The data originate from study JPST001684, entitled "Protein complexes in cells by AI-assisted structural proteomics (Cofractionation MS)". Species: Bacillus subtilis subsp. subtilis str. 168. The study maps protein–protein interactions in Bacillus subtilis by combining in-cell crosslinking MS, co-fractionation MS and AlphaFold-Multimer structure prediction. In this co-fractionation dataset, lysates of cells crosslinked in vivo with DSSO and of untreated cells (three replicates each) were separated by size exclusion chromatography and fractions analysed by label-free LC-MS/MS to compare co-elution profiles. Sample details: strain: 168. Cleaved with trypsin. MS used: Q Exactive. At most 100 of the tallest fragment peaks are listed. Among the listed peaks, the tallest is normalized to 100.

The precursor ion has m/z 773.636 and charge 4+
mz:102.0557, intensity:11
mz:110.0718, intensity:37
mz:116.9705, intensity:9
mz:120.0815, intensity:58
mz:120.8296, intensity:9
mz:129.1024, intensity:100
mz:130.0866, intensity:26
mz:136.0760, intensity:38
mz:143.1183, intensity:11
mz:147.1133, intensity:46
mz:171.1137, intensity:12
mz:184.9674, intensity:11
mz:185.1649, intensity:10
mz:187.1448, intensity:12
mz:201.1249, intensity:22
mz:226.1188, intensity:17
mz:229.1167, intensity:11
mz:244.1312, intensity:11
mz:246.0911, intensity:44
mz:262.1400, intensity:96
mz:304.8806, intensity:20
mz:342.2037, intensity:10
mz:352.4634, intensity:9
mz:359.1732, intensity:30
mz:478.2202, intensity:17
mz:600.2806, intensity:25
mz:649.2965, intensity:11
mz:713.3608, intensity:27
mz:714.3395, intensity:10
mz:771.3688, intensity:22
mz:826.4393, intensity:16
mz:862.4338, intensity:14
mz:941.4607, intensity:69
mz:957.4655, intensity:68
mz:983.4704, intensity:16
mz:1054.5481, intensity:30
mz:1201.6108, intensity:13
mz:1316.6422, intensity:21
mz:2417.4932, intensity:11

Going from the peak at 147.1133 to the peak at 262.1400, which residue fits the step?
The spacing of 115.0267 matches aspartate (D), whose residue mass is 115.0269.

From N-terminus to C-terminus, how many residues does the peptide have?
Peptide length = 27 residues.

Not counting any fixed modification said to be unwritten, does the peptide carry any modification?
No.

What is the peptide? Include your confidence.
GREQEIIDIFDKYDLEAVSVGHVTDDK
Estimated probability: 0.99

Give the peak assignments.
immonium E 102.0557, immonium H 110.0718, immonium F 120.0815, y1-H2O 129.1024, y1-NH3 130.0866, immonium Y 136.0760, int(AV-CO) 143.1183, y1 147.1133, int(AV) 171.1137, int(VT) 201.1249, int(ID) 229.1167, y2-H2O 244.1312, y2 262.1400, int(IID) 342.2037, y4 478.2202, b5 600.2806, b6 713.3608, y6 714.3395, y7 771.3688, b7 826.4393, b8 941.4607, y9 957.4655, b9 1054.5481, b10 1201.6108, b11 1316.6422

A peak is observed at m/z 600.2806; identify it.
m/z 600.2806: b5, the first 5 residues (GREQE), charge 1+.

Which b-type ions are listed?
b5, b6, b7, b8, b9, b10 and b11.

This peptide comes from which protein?
Phosphoribosylformylglycinamidine synthase subunit PurL (purL, P12042), residues 329 to 355.